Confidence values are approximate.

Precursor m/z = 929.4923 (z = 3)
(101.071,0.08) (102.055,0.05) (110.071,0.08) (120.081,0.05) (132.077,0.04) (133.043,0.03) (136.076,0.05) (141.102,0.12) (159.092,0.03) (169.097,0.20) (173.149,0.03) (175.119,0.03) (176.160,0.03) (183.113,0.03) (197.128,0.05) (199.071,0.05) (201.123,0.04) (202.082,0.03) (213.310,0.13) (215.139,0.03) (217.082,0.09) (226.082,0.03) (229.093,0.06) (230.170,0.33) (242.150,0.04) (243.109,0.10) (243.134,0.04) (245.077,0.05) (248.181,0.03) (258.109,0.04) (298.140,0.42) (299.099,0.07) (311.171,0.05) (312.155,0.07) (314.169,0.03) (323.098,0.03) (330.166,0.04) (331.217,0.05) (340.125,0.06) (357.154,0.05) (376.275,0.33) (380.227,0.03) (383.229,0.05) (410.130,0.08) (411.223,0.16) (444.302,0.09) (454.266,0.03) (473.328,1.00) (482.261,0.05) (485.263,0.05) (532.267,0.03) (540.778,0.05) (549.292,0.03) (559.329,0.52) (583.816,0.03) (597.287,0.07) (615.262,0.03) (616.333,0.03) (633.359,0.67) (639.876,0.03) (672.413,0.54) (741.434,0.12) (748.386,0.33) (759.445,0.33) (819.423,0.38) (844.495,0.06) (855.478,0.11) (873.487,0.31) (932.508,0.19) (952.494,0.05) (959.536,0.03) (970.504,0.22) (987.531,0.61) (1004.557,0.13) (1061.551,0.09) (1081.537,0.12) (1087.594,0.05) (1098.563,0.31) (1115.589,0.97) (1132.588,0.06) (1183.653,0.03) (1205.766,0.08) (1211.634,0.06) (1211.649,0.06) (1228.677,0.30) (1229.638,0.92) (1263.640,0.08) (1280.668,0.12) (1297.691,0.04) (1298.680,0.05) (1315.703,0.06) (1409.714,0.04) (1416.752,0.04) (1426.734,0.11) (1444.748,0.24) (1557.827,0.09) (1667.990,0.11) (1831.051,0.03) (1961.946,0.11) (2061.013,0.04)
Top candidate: [+229.1629]-TLDLSNNQLSEIPAELADC[+57.0215]PK[+229.1629]
Match confidence: 99%
Modified residues: a TMT 6/10/11-plex tag on the N-terminus, carbamidomethylation on C19 and a TMT 6/10/11-plex tag on K21
Molecular formula: C114[13C]8H202N28[15N]2O41S
Error: -0.8 ppm
Cleavages seen: 20 of 20
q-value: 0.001
Source protein: Leucine-rich repeat-containing protein 47 (LRRC47, Q8N1G4)
Position in protein: 206-226
Species: Homo sapiens
Peak labels: 101.071 (immonium Q) | 102.055 (immonium E) | 133.043 (immonium C(cam)) | 141.102 (internal PA-CO) | 169.097 (internal PA) | 183.113 (internal LS-H2O) | 199.071 (internal SE-H2O) | 201.123 (internal LS) | 202.082 (internal SN) | 215.139 (internal EI-CO) | 217.082 (internal SE) | 229.093 (internal NN) | 230.170 (whole tag) | 242.150 (internal QL) | 243.109 (internal NQ) | 243.134 (internal EI) | 298.140 (internal PAE) | 312.155 (internal LSE-H2O) | 314.169 (internal AEL) | 330.166 (internal LSE) | 331.217 (b1+) | 357.154 (internal NNQ) | 376.275 (y1+) | 411.223 (internal EIPA) | 444.302 (b2+) | 473.328 (y2+) | 482.261 (internal PAELA) | 559.329 (b3+) | 597.287 (internal PAELAD) | 616.333 (y3-NH3+) | 633.359 (y3+) | 672.413 (b4+) | 741.434 (b5-H2O+) | 748.386 (y4+) | 759.445 (b5+) | 819.423 (y5+) | 855.478 (b6-H2O+) | 873.487 (b6+) | 932.508 (y6+) | 959.536 (a7+) | 970.504 (b7-NH3+) | 987.531 (b7+) | 1061.551 (y7+) | 1087.594 (a8+) | 1098.563 (b8-NH3+) | 1115.589 (b8+) | 1132.588 (y8+) | 1211.634 (y9-H2O+) | 1211.649 (b9-NH3+) | 1228.677 (b9+) | 1229.638 (y9+) | 1297.691 (b10-H2O+) | 1298.680 (b10-NH3+) | 1315.703 (b10+) | 1416.752 (a11+) | 1426.734 (b11-H2O+) | 1444.748 (b11+) | 1557.827 (b12+)

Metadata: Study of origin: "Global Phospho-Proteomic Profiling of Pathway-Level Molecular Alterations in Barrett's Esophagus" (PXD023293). The sample derives from Homo sapiens. Experimental condition: material: esophageal biopsy; multiplexed: Barrett's esophagus, paired adjacent normal and non-Barrett's control biopsies. Enzyme: trypsin. Spectra from Q Exactive HF-X. Note that fragments of known charge are reported as if singly charged.